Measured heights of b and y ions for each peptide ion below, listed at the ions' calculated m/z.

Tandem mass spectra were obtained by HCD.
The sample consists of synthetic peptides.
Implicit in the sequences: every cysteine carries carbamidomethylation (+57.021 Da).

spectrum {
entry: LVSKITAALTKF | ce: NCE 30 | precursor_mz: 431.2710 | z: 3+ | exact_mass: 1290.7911
166.086(0.21) <y1>
213.160(0.73) <b2>
294.181(1.00) <y2>
300.192(0.07) <b3>
395.229(0.84) <y3>
428.287(0.19) <b4>
496.811(0.24) <y9^2>
508.313(0.53) <y4>
540.327(0.83) <y10^2>
579.350(0.48) <y5>
589.861(0.45) <y11^2>
642.419(0.17) <b6>
650.387(0.49) <y6>
713.456(0.19) <b7>
751.435(0.95) <y7>
784.493(0.23) <b8>
864.519(0.81) <y8>
}

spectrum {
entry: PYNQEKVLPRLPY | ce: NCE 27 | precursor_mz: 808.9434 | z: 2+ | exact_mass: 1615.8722
182.081(0.22) <y1>
261.123(0.12) <b2>
279.134(0.44) <y2>
392.218(0.16) <y3>
503.225(0.14) <b4>
632.267(0.20) <b5>
645.372(1.00) <y5>
669.880(0.22) <b11^2>
678.885(0.38) <y11^2>
758.456(0.64) <y6>
857.524(0.49) <y7>
859.431(0.39) <b7>
972.515(0.33) <b8>
985.619(0.33) <y8>
1114.662(0.36) <y9>
}

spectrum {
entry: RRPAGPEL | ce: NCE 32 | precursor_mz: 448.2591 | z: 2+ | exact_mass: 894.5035
132.102(0.31) <y1>
241.153(0.09) <b4^2>
261.145(0.13) <y2>
269.664(0.13) <b5^2>
313.210(0.13) <b2>
318.190(0.24) <b6^2>
358.197(0.22) <y3>
382.712(1.00) <b7^2>
415.219(0.11) <y4>
481.299(0.05) <b4>
583.309(0.29) <y6>
635.374(0.04) <b6>
739.410(0.07) <y7>
}

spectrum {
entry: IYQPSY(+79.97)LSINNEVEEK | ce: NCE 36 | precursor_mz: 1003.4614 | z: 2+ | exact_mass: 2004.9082
147.113(0.38) <y1>
276.155(0.49) <y2>
277.155(0.63) <b2>
405.198(0.59) <y3>
504.266(0.58) <y4>
633.309(0.28) <y5>
747.352(0.34) <y6>
861.395(1.00) <y7>
974.479(0.48) <y8>
1061.511(0.97) <y9>
1174.595(0.48) <y10>
1504.657(0.11) <y12>
1601.725(0.13) <b13>
}

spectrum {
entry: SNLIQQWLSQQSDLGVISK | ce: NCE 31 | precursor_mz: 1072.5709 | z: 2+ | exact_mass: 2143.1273
147.113(0.14) <y1>
202.082(0.74) <b2>
234.145(0.39) <y2>
315.166(1.00) <b3>
347.229(0.35) <y3>
428.250(0.23) <b4>
446.297(0.08) <y4>
503.319(0.30) <y5>
556.309(0.12) <b5>
616.403(0.21) <y6>
684.367(0.10) <b6>
731.430(0.11) <y7>
818.462(0.18) <y8>
870.447(0.14) <b7>
946.520(0.14) <y9>
983.531(0.09) <b8>
1161.611(0.52) <y11>
1274.695(0.34) <y12>
1460.774(0.24) <y13>
1588.833(0.10) <y14>
1698.845(0.03) <b15>
1716.891(0.08) <y15>
}

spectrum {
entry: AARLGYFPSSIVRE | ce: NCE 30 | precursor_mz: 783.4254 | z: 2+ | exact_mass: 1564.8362
143.081(0.15) <b2>
148.060(0.16) <y1>
299.183(0.52) <b3>
304.162(0.09) <y2>
403.230(0.05) <y3>
412.267(0.11) <b4>
438.740(0.05) <b8^2>
516.314(0.04) <y4>
525.772(0.05) <b10^2>
582.314(0.05) <b11^2>
603.346(0.06) <y5>
632.352(0.21) <b6>
709.899(1.00) <b13^2>
712.388(0.18) <y12^2>
747.907(0.06) <y13^2>
779.420(0.52) <b7>
787.431(0.80) <y7>
934.499(0.35) <y8>
963.505(0.07) <b9>
1050.537(0.22) <b10>
1097.563(0.15) <y9>
1154.584(0.49) <y10>
1163.621(0.25) <b11>
1262.689(0.17) <b12>
1267.668(0.41) <y11>
}

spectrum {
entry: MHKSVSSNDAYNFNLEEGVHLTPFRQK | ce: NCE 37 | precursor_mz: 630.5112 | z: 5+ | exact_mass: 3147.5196
147.113(0.08) <y1>
199.104(0.03) <b3^2>
269.107(0.52) <b2>
338.200(0.03) <y5^2>
397.202(0.08) <b3>
431.272(0.06) <y3>
484.234(0.09) <b4>
493.722(0.47) <b9^2>
513.796(0.33) <y8^2>
529.240(0.41) <b10^2>
578.341(0.03) <y4>
583.302(0.11) <b5>
591.841(0.20) <y10^2>
610.772(0.20) <b11^2>
656.362(0.32) <y11^2>
667.793(0.23) <b12^2>
670.334(0.09) <b6>
675.394(1.00) <y5>
720.883(0.27) <y12^2>
741.328(0.05) <b13^2>
776.441(0.91) <y6>
798.349(0.03) <b14^2>
834.447(0.17) <y14^2>
889.525(0.53) <y7>
907.981(0.03) <y15^2>
986.436(0.09) <b9>
1026.584(0.45) <y8>
1057.473(0.18) <b10>
1125.653(0.03) <y9>
1182.674(0.11) <y10>
1220.536(0.06) <b11>
1311.717(0.06) <y11>
1440.759(0.05) <y12>
}